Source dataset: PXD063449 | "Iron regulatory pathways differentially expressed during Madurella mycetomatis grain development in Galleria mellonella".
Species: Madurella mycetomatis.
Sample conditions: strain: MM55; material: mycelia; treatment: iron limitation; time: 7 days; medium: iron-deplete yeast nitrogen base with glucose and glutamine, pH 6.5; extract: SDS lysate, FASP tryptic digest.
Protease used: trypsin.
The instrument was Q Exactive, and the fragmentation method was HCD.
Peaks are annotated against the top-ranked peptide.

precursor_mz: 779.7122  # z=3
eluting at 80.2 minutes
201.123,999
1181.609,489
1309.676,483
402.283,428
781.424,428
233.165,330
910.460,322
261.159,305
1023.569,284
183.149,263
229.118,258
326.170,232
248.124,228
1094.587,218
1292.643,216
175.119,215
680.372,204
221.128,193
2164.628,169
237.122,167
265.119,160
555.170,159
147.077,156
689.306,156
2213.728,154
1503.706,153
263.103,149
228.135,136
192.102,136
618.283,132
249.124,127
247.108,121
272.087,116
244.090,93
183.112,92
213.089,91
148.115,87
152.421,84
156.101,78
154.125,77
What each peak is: {"y1 +R": 175.12, "y3 +KV": 402.28, "y5 +YD": 680.37, "y6 +T": 781.42, "y7 +E": 910.46, "y9 +AL": 1094.59, "y10 +S": 1181.61, "y11 +Q": 1309.68, "b2 +DL": 229.12, "y11-NH3": 1292.64, "a2": 201.12, "TF-CO internal": 221.13, "VQ internal": 228.14, "YT-CO internal": 237.12, "YT-H2O internal": 247.11, "TF internal": 249.12, "FD internal": 263.10, "YT internal": 265.12}
Best candidate: DLYTFDSSVQSALETYDKVR
Assignment confidence: 90%
Also possible: none close
Modified residues: none | Molecular formula: C103H157N25O37 | Calculated monoisotopic mass: 2336.1172 Da | Error: -1.0 ppm | Explained intensity: 60% | Bonds covered: 9 of 19 | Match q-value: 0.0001 | Protein match: proline--tRNA ligase (MMYC01_208864, A0A175VWR2) | Position in protein: 165-184 | Taxon: Madurella mycetomatis